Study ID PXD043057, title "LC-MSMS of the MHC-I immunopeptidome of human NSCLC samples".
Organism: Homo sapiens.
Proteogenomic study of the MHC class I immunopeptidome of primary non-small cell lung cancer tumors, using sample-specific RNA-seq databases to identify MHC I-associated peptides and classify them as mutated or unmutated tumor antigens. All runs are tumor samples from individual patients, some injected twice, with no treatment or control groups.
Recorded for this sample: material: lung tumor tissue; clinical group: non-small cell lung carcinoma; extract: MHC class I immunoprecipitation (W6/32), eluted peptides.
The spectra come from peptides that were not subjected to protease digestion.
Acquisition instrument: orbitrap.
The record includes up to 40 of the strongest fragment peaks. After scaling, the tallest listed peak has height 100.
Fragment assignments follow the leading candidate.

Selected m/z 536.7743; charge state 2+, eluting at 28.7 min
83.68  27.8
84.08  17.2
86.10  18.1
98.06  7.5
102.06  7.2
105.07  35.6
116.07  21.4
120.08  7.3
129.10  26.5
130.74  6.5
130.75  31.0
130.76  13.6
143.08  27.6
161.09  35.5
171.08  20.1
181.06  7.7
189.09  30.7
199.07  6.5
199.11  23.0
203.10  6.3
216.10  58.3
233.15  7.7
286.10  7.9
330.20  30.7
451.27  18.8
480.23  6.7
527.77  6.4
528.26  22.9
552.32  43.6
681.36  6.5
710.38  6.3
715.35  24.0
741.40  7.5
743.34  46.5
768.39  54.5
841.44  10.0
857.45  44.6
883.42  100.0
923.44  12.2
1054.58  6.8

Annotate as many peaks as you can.
y2 = 233.15, y3 = 330.20, y6 = 710.38, y7 = 857.45, b2 = 216.10, b6 = 743.34, b2-NH3 = 199.07, b8-H2O = 923.44, a6 = 715.35, parent-H2O²⁺ = 527.77, parent-NH3²⁺ = 528.26, immonium K-NH3 = 84.08, immonium L/I = 86.10, immonium F = 120.08

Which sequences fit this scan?
1. SQFKDHPTL, near certain